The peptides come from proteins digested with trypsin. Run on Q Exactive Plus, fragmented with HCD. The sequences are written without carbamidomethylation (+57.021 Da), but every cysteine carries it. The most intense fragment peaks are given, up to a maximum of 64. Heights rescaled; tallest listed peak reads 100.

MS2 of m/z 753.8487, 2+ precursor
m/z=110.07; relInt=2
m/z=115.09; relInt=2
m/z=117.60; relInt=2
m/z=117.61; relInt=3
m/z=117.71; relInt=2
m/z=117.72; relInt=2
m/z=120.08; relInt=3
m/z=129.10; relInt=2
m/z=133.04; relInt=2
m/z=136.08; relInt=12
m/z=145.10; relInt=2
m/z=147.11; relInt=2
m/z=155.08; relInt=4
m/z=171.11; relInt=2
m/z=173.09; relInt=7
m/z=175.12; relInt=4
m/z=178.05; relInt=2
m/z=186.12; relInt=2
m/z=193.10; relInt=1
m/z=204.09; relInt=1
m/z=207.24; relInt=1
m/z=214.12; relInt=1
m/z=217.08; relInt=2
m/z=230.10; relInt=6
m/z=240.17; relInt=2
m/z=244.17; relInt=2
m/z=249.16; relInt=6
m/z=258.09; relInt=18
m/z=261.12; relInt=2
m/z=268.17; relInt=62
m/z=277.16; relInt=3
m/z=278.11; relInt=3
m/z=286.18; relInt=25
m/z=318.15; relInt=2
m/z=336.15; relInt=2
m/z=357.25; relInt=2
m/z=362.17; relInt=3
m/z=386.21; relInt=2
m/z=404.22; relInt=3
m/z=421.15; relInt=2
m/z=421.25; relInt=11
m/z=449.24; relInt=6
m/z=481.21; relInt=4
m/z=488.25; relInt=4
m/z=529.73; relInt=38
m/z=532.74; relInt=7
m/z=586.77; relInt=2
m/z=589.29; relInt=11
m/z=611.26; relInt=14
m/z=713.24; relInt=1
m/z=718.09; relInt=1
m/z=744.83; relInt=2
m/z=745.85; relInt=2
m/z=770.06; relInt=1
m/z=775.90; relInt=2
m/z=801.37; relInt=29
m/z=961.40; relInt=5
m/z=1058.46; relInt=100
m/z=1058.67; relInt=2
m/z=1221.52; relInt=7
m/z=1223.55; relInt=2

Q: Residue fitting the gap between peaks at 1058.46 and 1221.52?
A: Gap: 163.06 | Match: tyrosine (Y) | Residue mass: 163.06

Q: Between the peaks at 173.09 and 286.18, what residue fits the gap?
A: Measured gap 113.09 versus residue mass 113.08: a match to leucine or isoleucine (L/I).

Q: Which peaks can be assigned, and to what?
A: 175.12 is y1 +R, 488.25 is y4 +PSE, 589.29 is y5 +T, 801.37 is y7 +PD, 961.40 is y8 +C, 481.21 is y8^2+, 1058.46 is y9 +P, 529.73 is y9^2+, 1221.52 is y10 +Y, 611.26 is y10^2+, 173.09 is b2 +AT, 286.18 is b3 +L, 449.24 is b4 +Y, 155.08 is b2-H2O, 268.17 is b3-H2O, 145.10 is a2, 421.25 is a4, 217.08 is internal DT, 230.10 is internal PC-CO, 249.16 is internal LY-CO, 258.09 is internal PC, 261.12 is internal YP, 277.16 is internal LY, 421.15 is internal YPC, 133.04 is Imm-C(cam), 136.08 is Imm-Y

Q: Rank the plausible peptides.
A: ATLYPCPDTPSER (prob. 0.99)

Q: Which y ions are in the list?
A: y1, y4, y5, y7, y8, y9 and y10.